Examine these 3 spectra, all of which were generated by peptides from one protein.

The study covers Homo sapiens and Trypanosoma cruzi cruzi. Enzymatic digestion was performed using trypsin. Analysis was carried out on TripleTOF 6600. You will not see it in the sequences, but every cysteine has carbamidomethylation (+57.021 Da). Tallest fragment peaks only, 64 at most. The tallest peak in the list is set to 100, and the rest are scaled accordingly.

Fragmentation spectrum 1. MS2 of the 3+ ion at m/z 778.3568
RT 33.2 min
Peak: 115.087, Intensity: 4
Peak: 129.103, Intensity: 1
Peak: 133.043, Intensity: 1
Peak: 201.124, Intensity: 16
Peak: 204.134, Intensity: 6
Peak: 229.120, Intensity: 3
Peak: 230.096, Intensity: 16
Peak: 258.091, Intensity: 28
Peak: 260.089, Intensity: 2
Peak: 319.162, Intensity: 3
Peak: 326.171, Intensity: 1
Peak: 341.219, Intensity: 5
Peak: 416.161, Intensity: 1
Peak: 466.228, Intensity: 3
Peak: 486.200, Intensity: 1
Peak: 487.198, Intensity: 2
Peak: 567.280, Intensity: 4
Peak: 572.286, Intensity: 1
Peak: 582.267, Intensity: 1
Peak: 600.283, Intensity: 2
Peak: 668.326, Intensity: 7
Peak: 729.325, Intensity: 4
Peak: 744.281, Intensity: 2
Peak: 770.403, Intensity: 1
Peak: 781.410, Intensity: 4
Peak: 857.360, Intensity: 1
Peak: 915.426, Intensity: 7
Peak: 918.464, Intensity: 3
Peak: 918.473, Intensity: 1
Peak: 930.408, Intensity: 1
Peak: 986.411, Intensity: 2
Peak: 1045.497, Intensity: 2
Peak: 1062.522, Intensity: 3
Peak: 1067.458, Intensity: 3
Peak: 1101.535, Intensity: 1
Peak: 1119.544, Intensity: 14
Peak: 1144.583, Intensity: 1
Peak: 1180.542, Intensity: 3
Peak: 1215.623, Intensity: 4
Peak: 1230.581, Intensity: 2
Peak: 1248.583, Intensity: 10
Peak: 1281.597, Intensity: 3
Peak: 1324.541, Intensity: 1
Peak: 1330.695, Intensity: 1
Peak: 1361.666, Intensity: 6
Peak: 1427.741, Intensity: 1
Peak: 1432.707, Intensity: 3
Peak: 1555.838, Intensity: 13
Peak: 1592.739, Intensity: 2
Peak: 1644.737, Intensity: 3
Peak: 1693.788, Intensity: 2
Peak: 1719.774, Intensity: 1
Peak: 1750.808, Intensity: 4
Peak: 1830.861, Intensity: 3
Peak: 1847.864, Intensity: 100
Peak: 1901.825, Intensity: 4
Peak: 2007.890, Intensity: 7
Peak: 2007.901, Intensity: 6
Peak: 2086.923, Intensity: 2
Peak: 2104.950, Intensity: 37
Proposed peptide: DLPCPGTCALEGGSHITTFDGK, 99%
Matched peaks: 129.103 = y1-H2O+ | 133.043 = immonium C(cam) | 201.124 = a2+ | 204.134 = y2+ | 229.120 = b2+ | 230.096 = internal PC-CO | 258.091 = internal PC | 319.162 = y3+ | 326.171 = b3+ | 416.161 = internal CPGT | 466.228 = y4+ | 486.200 = b4+ | 487.198 = internal PGTCA | 567.280 = y5+ | 600.283 = internal PGTCAL | 668.326 = y6+ | 781.410 = y7+ | 915.426 = y18-H2O++ | 918.464 = y8+ | 1045.497 = y10-NH3+ | 1062.522 = y10+ | 1067.458 = b10-H2O+ | 1101.535 = y11-H2O+ | 1119.544 = y11+ | 1230.581 = y12-H2O+ | 1248.583 = y12+ | 1361.666 = y13+ | 1432.707 = y14+ | 1592.739 = y15+ | 1693.788 = y16+ | 1750.808 = y17+ | 1847.864 = y18+ | 2007.890 = y19+ | 2086.923 = y20-H2O+ | 2104.950 = y20+

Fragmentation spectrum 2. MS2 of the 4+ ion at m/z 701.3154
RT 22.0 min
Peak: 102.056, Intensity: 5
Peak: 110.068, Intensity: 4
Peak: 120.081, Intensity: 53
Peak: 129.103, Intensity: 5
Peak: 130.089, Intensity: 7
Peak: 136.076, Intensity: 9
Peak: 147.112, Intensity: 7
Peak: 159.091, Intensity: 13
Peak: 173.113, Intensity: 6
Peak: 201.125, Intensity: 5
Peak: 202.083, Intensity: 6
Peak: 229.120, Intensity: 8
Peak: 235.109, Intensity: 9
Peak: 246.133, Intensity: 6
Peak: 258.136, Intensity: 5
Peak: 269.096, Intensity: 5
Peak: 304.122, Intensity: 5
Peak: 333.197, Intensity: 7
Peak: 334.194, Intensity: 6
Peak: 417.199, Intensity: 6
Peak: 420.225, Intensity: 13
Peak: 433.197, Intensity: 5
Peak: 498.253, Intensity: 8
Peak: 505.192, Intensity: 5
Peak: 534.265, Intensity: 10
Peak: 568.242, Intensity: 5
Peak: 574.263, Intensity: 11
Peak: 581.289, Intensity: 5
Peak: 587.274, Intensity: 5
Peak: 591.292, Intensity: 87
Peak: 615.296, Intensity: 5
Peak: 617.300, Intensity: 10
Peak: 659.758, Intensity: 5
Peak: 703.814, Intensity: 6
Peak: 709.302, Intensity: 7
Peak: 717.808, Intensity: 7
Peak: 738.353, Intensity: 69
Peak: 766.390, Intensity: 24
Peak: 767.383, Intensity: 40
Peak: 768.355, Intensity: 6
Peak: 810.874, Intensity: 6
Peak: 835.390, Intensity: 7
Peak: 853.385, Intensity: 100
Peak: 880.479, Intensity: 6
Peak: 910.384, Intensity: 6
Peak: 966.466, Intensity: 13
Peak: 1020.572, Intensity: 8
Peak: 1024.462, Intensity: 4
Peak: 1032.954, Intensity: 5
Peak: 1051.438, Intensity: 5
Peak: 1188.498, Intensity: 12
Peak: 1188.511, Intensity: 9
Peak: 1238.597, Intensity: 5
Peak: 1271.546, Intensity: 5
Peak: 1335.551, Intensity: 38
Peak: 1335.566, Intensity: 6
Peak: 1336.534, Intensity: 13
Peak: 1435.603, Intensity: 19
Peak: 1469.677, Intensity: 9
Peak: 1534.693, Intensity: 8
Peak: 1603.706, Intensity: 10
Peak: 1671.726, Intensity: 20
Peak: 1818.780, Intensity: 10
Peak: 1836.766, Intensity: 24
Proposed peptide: SNNDFTTRDHM[+15.9949]VVSSELDFGNSWK, 99%
Matched peaks: 102.056 = immonium E | 120.081 = immonium F | 129.103 = y1-H2O+ | 130.089 = y1-NH3+ | 147.112 = y1+ | 159.091 = immonium W | 201.125 = internal LD-CO | 202.083 = b2+ | 229.120 = internal LD | 333.197 = y2+ | 417.199 = internal SSEL | 420.225 = y3+ | 534.265 = y4+ | 574.263 = y5-NH3+ | 591.292 = y5+ | 659.758 = b11-NH3++ | 709.302 = b12-NH3++ | 717.808 = b12++ | 738.353 = y6+ | 853.385 = y7+ | 910.384 = b16-NH3++ | 966.466 = y8+ | 1032.954 = b18++ | 1051.438 = b9+ | 1188.498 = b10+ | 1271.546 = b11-CH4SO+ | 1335.551 = b11+ | 1469.677 = b13-CH4SO+ | 1603.706 = b14-NH3+ | 1818.780 = b16-H2O+ | 1836.766 = b16+

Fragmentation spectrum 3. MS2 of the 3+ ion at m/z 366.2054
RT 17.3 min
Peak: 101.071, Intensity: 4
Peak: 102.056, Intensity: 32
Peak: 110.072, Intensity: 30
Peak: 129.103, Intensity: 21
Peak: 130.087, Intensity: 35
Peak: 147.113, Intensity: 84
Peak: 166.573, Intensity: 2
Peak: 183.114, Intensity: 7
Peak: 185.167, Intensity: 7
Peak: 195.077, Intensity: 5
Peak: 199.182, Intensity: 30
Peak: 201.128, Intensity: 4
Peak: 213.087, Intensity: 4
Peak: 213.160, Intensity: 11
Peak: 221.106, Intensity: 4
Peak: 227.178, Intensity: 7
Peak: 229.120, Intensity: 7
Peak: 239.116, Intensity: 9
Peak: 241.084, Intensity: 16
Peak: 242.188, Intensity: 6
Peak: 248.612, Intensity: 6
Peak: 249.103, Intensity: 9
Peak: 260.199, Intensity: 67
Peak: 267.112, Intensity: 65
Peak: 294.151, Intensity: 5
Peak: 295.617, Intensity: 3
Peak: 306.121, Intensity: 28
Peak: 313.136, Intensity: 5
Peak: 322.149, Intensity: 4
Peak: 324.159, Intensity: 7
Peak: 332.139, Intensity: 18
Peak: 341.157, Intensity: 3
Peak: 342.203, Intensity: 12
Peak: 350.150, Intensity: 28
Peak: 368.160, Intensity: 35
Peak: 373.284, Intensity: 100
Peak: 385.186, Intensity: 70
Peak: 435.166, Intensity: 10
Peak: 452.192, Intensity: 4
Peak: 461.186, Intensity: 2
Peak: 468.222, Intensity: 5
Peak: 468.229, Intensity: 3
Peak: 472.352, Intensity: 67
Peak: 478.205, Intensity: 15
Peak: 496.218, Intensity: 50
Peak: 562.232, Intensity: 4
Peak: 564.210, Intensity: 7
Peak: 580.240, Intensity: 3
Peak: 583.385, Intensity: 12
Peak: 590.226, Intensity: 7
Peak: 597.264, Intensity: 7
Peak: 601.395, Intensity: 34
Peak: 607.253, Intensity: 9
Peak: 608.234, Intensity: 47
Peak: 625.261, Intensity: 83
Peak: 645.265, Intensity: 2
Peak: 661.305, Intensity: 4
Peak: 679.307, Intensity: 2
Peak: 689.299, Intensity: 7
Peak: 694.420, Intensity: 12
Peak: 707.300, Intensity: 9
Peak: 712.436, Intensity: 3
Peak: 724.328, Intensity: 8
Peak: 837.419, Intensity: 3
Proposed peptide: HETQEVLIK, 99%
Matched peaks: 101.071 = immonium Q | 102.056 = immonium E | 110.072 = immonium H | 129.103 = y1-H2O+ | 130.087 = y1-NH3+ | 147.113 = y1+ | 185.167 = internal VL-CO | 199.182 = internal LI-CO | 213.160 = internal VL | 227.178 = internal LI | 229.120 = internal EV | 239.116 = a2+ | 242.188 = y2-H2O+ | 248.612 = b4++ | 249.103 = b2-H2O+ | 260.199 = y2+ | 267.112 = b2+ | 313.136 = b5++ | 342.203 = internal EVL | 350.150 = b3-H2O+ | 368.160 = b3+ | 373.284 = y3+ | 468.222 = a4+ | 472.352 = y4+ | 478.205 = b4-H2O+ | 496.218 = b4+ | 583.385 = y5-H2O+ | 597.264 = a5+ | 601.395 = y5+ | 607.253 = b5-H2O+ | 608.234 = b5-NH3+ | 625.261 = b5+ | 707.300 = b6-NH3+ | 712.436 = y6-NH3+ | 724.328 = b6+ | 837.419 = b7+

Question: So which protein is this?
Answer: Mucin-2 (MUC2, Q02817, Homo sapiens).